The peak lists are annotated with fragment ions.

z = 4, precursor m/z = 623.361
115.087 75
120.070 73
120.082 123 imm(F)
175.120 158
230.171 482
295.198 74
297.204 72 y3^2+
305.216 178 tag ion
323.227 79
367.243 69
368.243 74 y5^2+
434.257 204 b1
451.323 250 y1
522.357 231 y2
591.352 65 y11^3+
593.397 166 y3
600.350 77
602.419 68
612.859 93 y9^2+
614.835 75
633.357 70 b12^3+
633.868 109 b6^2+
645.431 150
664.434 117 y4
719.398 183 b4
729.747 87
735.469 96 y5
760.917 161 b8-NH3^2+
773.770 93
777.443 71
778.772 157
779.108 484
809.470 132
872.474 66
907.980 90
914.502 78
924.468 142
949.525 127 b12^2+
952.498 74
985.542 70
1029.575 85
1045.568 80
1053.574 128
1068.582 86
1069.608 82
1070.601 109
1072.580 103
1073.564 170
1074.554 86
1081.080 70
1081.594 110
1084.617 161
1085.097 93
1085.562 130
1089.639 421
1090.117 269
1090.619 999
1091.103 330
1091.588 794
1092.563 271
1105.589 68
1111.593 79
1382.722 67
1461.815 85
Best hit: [TMTpro]-EIGDK[TMTpro]DRDFAAAAAK[TMTpro], confident
Modified residues: a TMTpro tag on the N-terminus, a TMTpro tag on K5 and a TMTpro tag on K15
Chemical formula: C91[13C]21H183N23[15N]6O33
Calculated monoisotopic mass: 2489.4060 Da
Intensity explained: 23%
Bond coverage: 8 of 14
Neutral mass: 2489.415 Da

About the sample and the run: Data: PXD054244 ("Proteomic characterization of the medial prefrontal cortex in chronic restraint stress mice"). Species of origin: Mus musculus. The sample: material: medial prefrontal cortex. Protease for the digest: trypsin. Mass spectrometer: Orbitrap Fusion Lumos.